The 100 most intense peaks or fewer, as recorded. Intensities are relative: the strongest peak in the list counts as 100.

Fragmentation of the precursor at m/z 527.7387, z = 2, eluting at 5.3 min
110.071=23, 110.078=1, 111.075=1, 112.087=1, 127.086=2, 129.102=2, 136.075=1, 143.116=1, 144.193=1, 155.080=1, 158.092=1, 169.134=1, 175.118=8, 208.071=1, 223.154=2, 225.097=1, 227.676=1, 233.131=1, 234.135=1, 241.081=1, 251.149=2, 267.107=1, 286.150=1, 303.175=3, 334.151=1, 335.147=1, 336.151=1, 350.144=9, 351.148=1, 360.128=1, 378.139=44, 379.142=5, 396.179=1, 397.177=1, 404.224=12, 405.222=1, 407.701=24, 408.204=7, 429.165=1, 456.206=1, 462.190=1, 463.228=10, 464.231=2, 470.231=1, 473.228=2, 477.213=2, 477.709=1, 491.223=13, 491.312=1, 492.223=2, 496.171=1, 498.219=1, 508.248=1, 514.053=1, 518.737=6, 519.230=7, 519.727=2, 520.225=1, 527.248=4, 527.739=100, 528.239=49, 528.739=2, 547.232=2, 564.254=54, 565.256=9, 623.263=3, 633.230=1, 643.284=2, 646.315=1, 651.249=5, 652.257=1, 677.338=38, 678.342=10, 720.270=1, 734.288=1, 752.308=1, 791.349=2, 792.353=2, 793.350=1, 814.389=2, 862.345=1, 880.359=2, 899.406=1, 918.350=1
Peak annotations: y1 +R (175.12), y2 +Q (303.18), y3 +T (404.22), y4 +C[Carbamidomethyl] (564.25), y5 +L (677.34), y6 +H (814.39), y6(2+) (407.70), b2 +[Glu->pyro-Glu]-EE (241.08), b3 +H (378.14), b4 +L (491.22), b5 +C[Carbamidomethyl] (651.25), b7 +TQ (880.36), y1-NH3 (158.09), y2-NH3 (286.15), y4-NH3 (547.23), b3-H2O (360.13), b6-H2O (734.29), b7-H2O (862.35), a3 (350.14), a4 (463.23), p-H2O(2+) (518.74), p-NH3(2+) (519.23), p(2+) (527.74), HL-CO internal (223.15), HL internal (251.15), EH internal (267.11), imm. H (110.07), imm. R-NH3 (112.09), imm. H+i (111.08), a3+i (351.15), b3+i (379.14), y6(2+)+i (408.20), a4+i (464.23), b4+i (492.22), p-NH3(2+)+i (519.73), p-NH3(2+)+2i (520.23), p(2+)+i (528.24), p(2+)+2i (528.74), y4+i (565.26), b5+i (652.26), y5+i (678.34)
Putative IDs:
* [Glu->pyro-Glu]-EEHLC[Carbamidomethyl]TQR, probability 0.75
Observed mass: 1053.463 Da

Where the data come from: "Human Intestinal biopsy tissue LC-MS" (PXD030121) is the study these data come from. Taxon: Homo sapiens. Recorded for this sample: material: colon biopsy tissue; clinical group: severe ulcerative colitis; treatment: none (no infliximab history). Digestion: trypsin. Instrument: Orbitrap Exploris 480, HCD.